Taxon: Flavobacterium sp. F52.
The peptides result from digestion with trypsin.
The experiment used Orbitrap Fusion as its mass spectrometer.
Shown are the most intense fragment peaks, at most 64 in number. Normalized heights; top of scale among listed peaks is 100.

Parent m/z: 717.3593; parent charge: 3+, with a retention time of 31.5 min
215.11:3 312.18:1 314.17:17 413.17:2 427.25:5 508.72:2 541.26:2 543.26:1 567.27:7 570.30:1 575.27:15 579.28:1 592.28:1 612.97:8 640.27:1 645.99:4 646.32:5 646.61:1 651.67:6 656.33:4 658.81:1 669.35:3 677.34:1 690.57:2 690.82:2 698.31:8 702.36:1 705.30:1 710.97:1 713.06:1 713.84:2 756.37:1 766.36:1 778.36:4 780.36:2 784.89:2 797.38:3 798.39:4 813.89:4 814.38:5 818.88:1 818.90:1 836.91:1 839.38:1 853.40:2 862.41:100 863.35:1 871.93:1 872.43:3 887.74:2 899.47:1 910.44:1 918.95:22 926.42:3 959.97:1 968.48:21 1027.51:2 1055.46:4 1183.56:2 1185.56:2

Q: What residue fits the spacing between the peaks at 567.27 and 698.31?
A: Delta = 131.04; match: methionine (M) (residue mass 131.04).

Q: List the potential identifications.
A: DVVLPAEDKKEEVMFMNR (prob. 0.99)

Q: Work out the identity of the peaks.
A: b3+ = 314.17, b4+ = 427.25, int PAEDK = 541.26, y4+ = 567.27, y9++ = 592.28, y15+++ = 612.97, y16+++ = 645.99, y16+++ isotope = 646.32, y10++ = 656.33, int PAEDKK = 669.35, b12++ = 677.34, y5+ = 698.31, y11++ = 713.84, y12++ = 778.36, y6+ = 797.38, y13++ = 813.89, y13++ isotope = 814.38, y14-H2O++ = 853.40, y14++ = 862.41, y15-NH3++ = 910.44, y15++ = 918.95, y7+ = 926.42, y16-NH3++ = 959.97, y16++ = 968.48, y8+ = 1055.46, y9+ = 1183.56